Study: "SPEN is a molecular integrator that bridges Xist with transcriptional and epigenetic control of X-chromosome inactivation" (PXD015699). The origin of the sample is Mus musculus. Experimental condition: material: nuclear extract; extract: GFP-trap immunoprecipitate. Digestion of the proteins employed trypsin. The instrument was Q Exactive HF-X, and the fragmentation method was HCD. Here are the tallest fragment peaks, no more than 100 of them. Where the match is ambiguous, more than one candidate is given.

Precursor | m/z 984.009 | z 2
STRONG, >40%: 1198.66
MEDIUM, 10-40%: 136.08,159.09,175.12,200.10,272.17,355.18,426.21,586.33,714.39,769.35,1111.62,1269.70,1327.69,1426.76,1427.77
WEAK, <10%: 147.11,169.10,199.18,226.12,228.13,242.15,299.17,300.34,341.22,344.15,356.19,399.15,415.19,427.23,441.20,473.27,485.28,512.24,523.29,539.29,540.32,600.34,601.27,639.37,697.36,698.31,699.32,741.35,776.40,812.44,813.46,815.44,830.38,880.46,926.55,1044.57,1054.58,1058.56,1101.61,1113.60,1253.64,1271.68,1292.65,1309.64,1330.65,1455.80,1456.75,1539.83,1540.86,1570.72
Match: LDDPAWAPGPSLLSLQMR
Reliability: fairly confident, 90%
Mods: none
Elemental formula: C88H139N23O26S
Theoretical neutral mass: 1965.9982 Da
Matched intensity: 42%
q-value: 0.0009
From protein: DNA polymerase subunit gamma-1 (Polg, P54099)
Position in protein: 562-579
Organism: Mus musculus
Observed mass: 1966.003 Da
Order not fixed by the main ion series: L1-D3, P10-M17
Assigned peaks:
imm W 159.09
y1 175.12
int APG 226.12
b3 344.15
int PAW 355.18
int DDPA 399.15
int PAWA 426.21
b4 441.20
b5 512.24
b6 698.31
b7 769.35
y15++ 812.44
y9 1044.57
y10 1101.61
y11 1198.66
y12 1269.70
y13 1455.80